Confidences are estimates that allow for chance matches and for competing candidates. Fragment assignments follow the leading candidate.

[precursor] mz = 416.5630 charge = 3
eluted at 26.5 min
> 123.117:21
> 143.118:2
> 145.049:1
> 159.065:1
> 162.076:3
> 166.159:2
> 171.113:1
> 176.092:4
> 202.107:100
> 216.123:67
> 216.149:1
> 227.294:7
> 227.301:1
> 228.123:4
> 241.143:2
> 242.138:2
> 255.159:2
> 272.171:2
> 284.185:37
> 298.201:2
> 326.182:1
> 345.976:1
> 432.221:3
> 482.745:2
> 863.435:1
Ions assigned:
a2: 143.118
b2: 171.113
y2: 272.171
y5^2+: 326.182
y7^2+: 432.221
y8^2+: 482.745
y7: 863.435
Peptide candidates:
- VAITPDHLEPR (prob. 85%)
- another sequence or form (prob. 15%)
Elemental formula: C55H90N16O17
Share of listed intensity explained: 4%
Specificity: one end was not made by the enzyme
Residues whose order the peaks leave open: V1-A2, P5-D6, H7-E9, P10-R11

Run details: The sample was taken from Homo sapiens. Peptides were generated by digestion with trypsin. Acquired on Orbitrap Exploris 480 with HCD.